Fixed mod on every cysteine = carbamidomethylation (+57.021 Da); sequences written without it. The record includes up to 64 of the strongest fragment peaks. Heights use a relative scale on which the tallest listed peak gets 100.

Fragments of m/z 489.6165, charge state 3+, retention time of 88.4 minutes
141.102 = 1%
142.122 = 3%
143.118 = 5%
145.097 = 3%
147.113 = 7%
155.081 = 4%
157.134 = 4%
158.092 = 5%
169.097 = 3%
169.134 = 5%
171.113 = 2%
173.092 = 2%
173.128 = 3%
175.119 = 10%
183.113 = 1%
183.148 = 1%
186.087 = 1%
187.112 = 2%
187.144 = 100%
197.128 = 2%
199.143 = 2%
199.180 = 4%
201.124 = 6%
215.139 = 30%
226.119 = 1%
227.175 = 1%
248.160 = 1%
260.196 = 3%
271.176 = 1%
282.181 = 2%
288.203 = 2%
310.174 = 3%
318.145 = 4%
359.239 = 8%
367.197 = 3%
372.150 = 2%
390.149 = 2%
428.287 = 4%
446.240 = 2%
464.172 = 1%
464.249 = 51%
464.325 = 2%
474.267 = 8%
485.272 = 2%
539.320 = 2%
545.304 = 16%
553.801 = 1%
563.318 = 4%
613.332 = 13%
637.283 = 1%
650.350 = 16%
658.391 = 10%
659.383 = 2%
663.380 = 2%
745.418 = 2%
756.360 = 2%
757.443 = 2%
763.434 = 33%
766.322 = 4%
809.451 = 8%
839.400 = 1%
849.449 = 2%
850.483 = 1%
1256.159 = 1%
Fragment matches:
ion	m/z
y1	175.119
y2	288.203
y3	359.239
y4	474.267
y5	545.304
y6	658.391
b4	485.272
b6	613.332
b8	809.451
y1-NH3	158.092
y2-NH3	271.176
First choice: KIQDAGPVLADALR (prob. 99%)
Formula: C64H111N19O20 | Calculated monoisotopic mass: 1465.8253 Da | Intensity explained: 19% | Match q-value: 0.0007 | Protein: Hydroxyacid-oxoacid transhydrogenase, mitochondrial (Adhfe1, Q4QQW3) | Protein positions: 395-408 | Organism: Rattus norvegicus | Cleavage: one end was not made by the enzyme

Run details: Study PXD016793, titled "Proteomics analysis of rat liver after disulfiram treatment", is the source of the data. This sample is of Rattus norvegicus origin. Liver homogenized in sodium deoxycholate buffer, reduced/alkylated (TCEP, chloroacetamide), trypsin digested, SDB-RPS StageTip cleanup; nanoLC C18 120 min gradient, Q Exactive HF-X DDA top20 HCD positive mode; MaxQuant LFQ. enzyme=trypsin. The peptide ions were fragmented by HCD.